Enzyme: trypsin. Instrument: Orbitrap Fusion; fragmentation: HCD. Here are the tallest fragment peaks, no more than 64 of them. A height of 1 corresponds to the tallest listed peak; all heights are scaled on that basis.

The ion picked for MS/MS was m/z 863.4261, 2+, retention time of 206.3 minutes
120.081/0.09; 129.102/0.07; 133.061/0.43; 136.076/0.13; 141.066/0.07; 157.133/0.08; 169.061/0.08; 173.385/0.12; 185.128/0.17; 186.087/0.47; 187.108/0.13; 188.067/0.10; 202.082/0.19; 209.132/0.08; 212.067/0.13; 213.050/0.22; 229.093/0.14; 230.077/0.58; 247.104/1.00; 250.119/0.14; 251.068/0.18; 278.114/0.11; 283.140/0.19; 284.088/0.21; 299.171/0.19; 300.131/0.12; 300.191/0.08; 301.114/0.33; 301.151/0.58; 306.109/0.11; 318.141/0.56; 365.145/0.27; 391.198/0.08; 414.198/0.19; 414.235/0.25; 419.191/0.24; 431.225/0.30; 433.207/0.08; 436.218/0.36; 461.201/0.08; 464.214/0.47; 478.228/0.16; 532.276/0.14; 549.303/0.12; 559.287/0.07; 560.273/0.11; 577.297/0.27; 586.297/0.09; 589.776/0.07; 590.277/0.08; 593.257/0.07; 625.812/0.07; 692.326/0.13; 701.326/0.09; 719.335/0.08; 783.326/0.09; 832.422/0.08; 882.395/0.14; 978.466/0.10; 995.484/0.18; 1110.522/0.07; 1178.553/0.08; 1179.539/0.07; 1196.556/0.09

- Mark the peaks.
  133.061 → y1 +N
247.104 → y2 +N
318.141 → y3 +A
431.225 → y4 +I
187.108 → b2 +VS
301.151 → b3 +N
464.214 → b4 +Y
577.297 → b5 +I
692.326 → b6 +D
882.395 → b7 +W(kyn)
995.484 → b8 +I
1196.556 → b10 +NS
229.093 → y2-H2O
230.077 → y2-NH3
300.131 → y3-H2O
301.114 → y3-NH3
414.198 → y4-NH3
283.140 → b3-H2O
559.287 → b5-H2O
560.273 → b5-NH3
1178.553 → b10-H2O
1179.539 → b10-NH3
436.218 → a4
549.303 → a5
157.133 → IA-CO internal
185.128 → IA internal
186.087 → AN internal
202.082 → SN internal
250.119 → NY-CO internal
278.114 → NY internal
299.171 → IAN internal
300.191 → SVI internal
306.109 → DW(kyn) internal
365.145 → SNY internal
391.198 → NYI internal
414.235 → INSV internal
419.191 → IDW(kyn) internal
478.228 → SNYI internal
532.276 → IDW(kyn)I internal
136.076 → immonium Y

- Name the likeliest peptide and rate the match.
  1) VSNYIDW(kyn)INSVIANN	90%

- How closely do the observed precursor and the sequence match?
  That is an error of +0.4 ppm, since the calculated m/z is 863.4258.

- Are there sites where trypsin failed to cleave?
  Missed sites: 0.

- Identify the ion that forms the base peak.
  mz=247.104; ion=y2; description=the last 2 residues (NN), charge 1+

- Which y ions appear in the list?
  y1, y2, y3 and y4.